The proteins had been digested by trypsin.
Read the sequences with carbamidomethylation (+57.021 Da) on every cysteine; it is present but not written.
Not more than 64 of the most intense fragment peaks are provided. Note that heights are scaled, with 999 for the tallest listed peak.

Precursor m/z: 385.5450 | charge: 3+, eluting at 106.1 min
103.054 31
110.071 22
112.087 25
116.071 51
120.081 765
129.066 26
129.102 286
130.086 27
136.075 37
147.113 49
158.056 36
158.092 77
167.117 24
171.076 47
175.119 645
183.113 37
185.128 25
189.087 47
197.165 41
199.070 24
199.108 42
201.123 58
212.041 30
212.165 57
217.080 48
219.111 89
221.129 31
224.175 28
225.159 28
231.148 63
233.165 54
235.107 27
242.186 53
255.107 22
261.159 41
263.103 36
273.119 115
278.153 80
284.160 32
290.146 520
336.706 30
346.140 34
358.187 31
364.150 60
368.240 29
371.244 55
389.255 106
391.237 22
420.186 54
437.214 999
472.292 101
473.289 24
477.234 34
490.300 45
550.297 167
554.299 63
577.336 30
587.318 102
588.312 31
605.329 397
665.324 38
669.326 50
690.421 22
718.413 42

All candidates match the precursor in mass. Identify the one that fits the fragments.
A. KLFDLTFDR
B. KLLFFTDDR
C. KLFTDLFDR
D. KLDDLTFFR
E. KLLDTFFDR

Result: C, KLFTDLFDR. b and y ion matches: 7 for A, 3 for B, 11 for C, 2 for D and 6 for E.

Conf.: confident, 99%
Peaks accounted for:
112.087: imm R-NH3
120.081: imm F
158.092: y(1)-NH3
175.119: y(1)
189.087: TD-CO internal
199.070: TD-H2O internal
217.080: TD internal
219.111: y(3)²⁺
224.175: b(2)-H2O
225.159: b(2)-NH3
233.165: LF-CO internal
235.107: FD-CO internal
242.186: b(2)
261.159: LF internal
263.103: FD internal
273.119: y(2)-NH3
290.146: y(2)
346.140: FTD-H2O internal
364.150: FTD internal
371.244: b(3)-H2O
389.255: b(3)
420.186: y(3)-NH3
437.214: y(3)
472.292: b(4)-H2O
477.234: LFTD internal
490.300: b(4)
550.297: y(4)
577.336: a(5)
587.318: b(5)-H2O
605.329: b(5)
665.324: y(5)
690.421: a(6)
718.413: b(6)